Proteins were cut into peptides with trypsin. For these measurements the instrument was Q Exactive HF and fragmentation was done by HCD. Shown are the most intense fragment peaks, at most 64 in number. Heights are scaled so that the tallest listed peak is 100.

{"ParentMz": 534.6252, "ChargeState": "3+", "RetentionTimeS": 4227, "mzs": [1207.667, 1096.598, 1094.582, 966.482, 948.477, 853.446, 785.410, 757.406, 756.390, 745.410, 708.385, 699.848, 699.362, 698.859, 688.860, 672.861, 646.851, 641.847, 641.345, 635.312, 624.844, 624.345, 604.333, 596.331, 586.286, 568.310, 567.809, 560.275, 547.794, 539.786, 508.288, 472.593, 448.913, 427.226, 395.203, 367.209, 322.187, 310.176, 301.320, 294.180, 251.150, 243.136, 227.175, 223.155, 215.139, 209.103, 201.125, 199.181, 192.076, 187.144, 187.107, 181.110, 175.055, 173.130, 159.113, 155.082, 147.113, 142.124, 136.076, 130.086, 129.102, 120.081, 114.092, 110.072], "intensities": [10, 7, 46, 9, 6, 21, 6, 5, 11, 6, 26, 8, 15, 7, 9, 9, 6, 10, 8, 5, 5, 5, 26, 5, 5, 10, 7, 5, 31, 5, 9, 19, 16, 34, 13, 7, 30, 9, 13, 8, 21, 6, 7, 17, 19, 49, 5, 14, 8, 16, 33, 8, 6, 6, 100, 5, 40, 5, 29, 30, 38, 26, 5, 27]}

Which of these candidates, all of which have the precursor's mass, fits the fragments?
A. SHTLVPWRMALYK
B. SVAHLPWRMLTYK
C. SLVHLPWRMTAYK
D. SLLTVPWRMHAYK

B.

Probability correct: 99%
Fragment annotation:
y1	147.113
y2	310.176
y8	1094.582
y8++	547.794
y9	1207.667
y9++	604.333
y10++	672.861
y10+++	448.913
y11++	708.385
y11+++	472.593
b2	187.107
b4	395.203
b5	508.288
b9++	539.786
b10++	596.331
b11++	646.851
y1-H2O	129.102
y1-NH3	130.086
a2	159.113
a4	367.209
internal AH-CO	181.110
internal LT-CO	187.144
internal AH	209.103
internal LT	215.139
internal HL-CO	223.155
internal HL	251.150
internal AHL	322.187
internal PWRMLT	785.410
immonium H	110.072
immonium Y	136.076